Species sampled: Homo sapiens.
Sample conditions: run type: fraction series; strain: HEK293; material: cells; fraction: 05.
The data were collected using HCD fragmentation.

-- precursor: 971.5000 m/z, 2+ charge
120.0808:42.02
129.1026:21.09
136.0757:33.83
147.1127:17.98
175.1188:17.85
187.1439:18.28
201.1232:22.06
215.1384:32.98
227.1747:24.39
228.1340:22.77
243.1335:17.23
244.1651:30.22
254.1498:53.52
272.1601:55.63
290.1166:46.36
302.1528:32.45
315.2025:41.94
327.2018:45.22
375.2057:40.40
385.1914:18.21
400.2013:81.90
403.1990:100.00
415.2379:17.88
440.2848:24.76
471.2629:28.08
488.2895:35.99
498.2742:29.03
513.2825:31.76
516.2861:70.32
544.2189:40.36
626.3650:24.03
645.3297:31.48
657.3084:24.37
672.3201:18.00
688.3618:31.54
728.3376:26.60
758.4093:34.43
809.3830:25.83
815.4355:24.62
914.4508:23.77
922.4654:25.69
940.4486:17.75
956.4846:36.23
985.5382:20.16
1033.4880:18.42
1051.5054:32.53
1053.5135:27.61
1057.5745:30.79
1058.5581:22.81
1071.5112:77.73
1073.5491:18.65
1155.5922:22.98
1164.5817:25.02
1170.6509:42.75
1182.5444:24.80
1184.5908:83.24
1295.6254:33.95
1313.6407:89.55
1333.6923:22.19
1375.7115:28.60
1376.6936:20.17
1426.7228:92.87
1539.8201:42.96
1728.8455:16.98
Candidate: ITGMLLEIDNSELLHML [99%]
Monoisotopic mass: 1940.9951 Da
Explained intensity: 57%
Precursor neutral mass: 1940.985 Da
Stretches of unproven order: I1-T2, N10-E12, H15-L17
Labelled peaks: {"b4": 403.1990, "y12": 1426.7228, "y11": 1313.6407, "y10": 1184.5908, "y3": 400.2013, "y9": 1071.5112, "b5": 516.2861, "b3": 272.1601, "b3-H2O": 254.1498, "internal TGM": 290.1166, "y13": 1539.8201, "a4": 375.2057, "y8": 956.4846, "a5": 488.2895, "b7": 758.4093, "y11-H2O": 1295.6254, "b2": 215.1384, "internal GML": 302.1528, "y4": 513.2825, "a3": 244.1651, "b5-H2O": 498.2742, "y9-H2O": 1053.5135, "internal LL": 227.1747, "y5": 626.3650, "a2": 187.1439, "b4-H2O": 385.1914, "internal GMLL": 415.2379, "internal LE": 243.1335}